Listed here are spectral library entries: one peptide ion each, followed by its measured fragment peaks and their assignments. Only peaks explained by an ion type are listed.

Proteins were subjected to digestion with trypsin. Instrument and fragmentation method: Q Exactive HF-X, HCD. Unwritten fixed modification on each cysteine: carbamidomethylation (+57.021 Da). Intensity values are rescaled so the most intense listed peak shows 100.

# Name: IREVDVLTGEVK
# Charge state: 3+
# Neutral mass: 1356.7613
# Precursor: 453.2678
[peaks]
102.057 [3] (immonium E) | 129.104 [16] (y1-H2O) | 130.088 [6] (y1-NH3) | 147.115 [15] (y1) | 159.079 [6] (internal-TG) | 187.074 [3] (internal-GE) | 187.146 [4] (internal-LT-CO) | 215.142 [4] (internal-LT)
246.185 [22] (y2) | 267.153 [3] (y5^2+) | 288.123 [19] (internal-TGE) | 307.173 [7] (b5^2+) | 387.191 [5] (internal-TGEV) | 399.240 [4] (b3) | 432.251 [23] (y4) | 447.263 [3] (precursor-H2O^3+)
498.311 [6] (b4) | 500.252 [3] (internal-REVD) | 533.300 [60] (y5) | 613.339 [100] (b5) | 628.374 [8] (y6-H2O) | 646.385 [18] (y6) | 712.408 [54] (b6) | 825.497 [7] (b7)
How sure: 0.99